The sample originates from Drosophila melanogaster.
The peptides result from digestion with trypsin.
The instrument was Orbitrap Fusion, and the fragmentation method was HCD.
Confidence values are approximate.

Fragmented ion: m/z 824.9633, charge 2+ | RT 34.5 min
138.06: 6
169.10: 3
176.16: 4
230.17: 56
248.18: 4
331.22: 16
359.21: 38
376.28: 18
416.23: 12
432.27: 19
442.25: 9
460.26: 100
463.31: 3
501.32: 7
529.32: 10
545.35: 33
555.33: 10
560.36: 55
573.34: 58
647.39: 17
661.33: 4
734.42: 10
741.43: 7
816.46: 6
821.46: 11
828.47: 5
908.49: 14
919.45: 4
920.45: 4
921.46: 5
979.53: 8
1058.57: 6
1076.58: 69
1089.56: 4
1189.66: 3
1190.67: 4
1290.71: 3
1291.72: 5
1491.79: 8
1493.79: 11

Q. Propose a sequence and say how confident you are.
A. [TMT6plex]-ETIPASSSSPSK[TMT6plex]
Chance of being right: 0.99
Alternatives: none close

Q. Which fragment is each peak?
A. 169.10 -> int PA | 230.17 -> tag ion | 331.22 -> a(1)+ | 359.21 -> b(1)+ | 376.28 -> y(1)+ | 432.27 -> a(2)+ | 442.25 -> b(2)-H2O+ | 460.26 -> b(2)+ | 463.31 -> y(2)+ | 545.35 -> a(3)+ | 555.33 -> b(3)-H2O+ | 560.36 -> y(3)+ | 573.34 -> b(3)+ | 647.39 -> y(4)+ | 734.42 -> y(5)+ | 741.43 -> b(5)+ | 821.46 -> y(6)+ | 828.47 -> b(6)+ | 908.49 -> y(7)+ | 979.53 -> y(8)+ | 1058.57 -> y(9)-H2O+ | 1076.58 -> y(9)+ | 1089.56 -> b(9)+ | 1189.66 -> y(10)+ | 1190.67 -> y(10)+ M+1 | 1290.71 -> y(11)+ | 1291.72 -> y(11)+ M+1

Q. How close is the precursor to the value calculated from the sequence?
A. The calculated value is m/z 824.9615, and the resulting error is +2.1 ppm.

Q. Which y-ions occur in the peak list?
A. y1, y2, y3, y4, y5, y6, y7, y8, y9, y10 and y11.

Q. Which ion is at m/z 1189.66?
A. m/z 1189.66 corresponds to y(10)+, i.e. the last 10 residues (IPASSSSPSK), charge 1+.

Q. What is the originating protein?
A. Phosphatidylserine synthase (Pss, Q9VPD3), residues 475 to 486.